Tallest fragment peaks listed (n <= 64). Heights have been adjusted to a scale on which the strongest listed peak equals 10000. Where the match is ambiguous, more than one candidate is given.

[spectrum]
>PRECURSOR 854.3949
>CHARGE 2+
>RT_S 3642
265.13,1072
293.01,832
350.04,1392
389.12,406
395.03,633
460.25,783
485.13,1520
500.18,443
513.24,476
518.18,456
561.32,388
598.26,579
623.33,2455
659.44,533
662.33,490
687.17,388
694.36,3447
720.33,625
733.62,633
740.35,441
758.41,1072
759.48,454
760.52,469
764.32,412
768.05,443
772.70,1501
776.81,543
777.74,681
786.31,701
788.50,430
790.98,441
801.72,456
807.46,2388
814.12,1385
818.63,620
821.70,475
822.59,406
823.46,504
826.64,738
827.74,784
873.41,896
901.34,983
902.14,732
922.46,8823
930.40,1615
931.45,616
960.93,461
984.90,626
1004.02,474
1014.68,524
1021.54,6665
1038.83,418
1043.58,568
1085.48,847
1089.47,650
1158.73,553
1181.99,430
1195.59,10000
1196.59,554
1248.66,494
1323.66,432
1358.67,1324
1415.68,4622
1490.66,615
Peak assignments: 460.25 y4, 623.33 y5 +Y, 694.36 y6 +A, 807.46 y7 +L, 922.46 y8 +D, 1021.54 y9 +V, 1195.59 y10 +C(+71.04), 598.26 y10++, 1358.67 y11 +Y, 1415.68 y12 +G, 772.70 y13++ +E, 293.01 b2 +YE, 350.04 b3 +G, 513.24 b4 +Y, 687.17 b5 +C(+71.04), 786.31 b6 +V, 901.34 b7 +D, 1085.48 b9 +LA, 1248.66 b10 +Y, 1490.66 b12 +EI, 265.13 a2, 485.13 a4, 758.41 a6, 873.41 a7, 1196.59 y10 isotope
Top candidate: YEGYC(+71.04)VDLAYEIAK
Probability: 0.90
Error: -6.4 ppm; Explained intensity: 71%; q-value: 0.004; Order not shown by the fragments: E11-I12, A13-K14

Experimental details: The study's record names Mus musculus and Rattus norvegicus. Sample details: method: Orbitrap Elite, nanoLC-MS/MS, CID top-10, positive; genotype: wild type; treatment: affinity purification with anti-GluA1-4 antibody mix. Digestion protease: trypsin. Frag. method: CID. Fragments were measured at unit resolution, so match them within 0.5 m/z.